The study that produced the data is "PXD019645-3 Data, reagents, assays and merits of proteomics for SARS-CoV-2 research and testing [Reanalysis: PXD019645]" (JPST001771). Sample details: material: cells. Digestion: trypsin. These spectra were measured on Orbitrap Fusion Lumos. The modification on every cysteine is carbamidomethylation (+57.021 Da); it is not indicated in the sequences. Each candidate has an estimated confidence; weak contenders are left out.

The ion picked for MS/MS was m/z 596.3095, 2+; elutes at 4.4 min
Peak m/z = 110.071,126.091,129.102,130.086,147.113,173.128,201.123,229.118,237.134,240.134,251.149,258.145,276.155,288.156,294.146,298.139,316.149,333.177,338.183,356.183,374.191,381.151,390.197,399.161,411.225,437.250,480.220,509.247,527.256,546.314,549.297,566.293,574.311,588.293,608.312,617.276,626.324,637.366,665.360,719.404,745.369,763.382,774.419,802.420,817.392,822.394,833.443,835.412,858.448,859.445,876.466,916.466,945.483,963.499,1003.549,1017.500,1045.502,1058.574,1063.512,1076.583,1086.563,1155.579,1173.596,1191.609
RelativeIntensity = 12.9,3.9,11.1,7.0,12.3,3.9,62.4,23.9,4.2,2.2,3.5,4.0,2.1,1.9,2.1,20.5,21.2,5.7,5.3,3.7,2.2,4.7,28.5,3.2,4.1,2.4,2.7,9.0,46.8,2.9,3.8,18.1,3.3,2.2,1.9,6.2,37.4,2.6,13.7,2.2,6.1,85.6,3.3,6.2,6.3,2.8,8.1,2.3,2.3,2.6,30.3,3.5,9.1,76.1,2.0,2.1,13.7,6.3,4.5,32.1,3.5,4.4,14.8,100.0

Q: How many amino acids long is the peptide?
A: Number of residues: 11.

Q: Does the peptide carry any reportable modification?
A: Negative.

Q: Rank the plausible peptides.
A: DLSLHVHGGEK [confident]

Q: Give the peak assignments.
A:
147.113 y1
276.155 y2
333.177 y3
390.197 y4
527.256 y5
626.324 y6
763.382 y7
876.466 y8
963.499 y9
1076.583 y10
229.118 b2
316.149 b3
566.293 b5
665.360 b6
802.420 b7
859.445 b8
916.466 b9
1045.502 b10
129.102 y1-H2O
130.086 y1-NH3
258.145 y2-H2O
509.247 y5-H2O
608.312 y6-H2O
745.369 y7-H2O
858.448 y8-H2O
945.483 y9-H2O
1058.574 y10-H2O
298.139 b3-H2O
411.225 b4-H2O
201.123 a2
288.156 a3
637.366 a6
774.419 a7
1191.609 precursor
237.134 int HV
251.149 int LH
338.183 int SLH
374.191 int HVH
381.151 int HGGE
437.250 int SLHV
110.071 imm. H

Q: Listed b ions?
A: b2, b3, b5, b6, b7, b8, b9 and b10.

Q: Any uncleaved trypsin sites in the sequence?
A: None.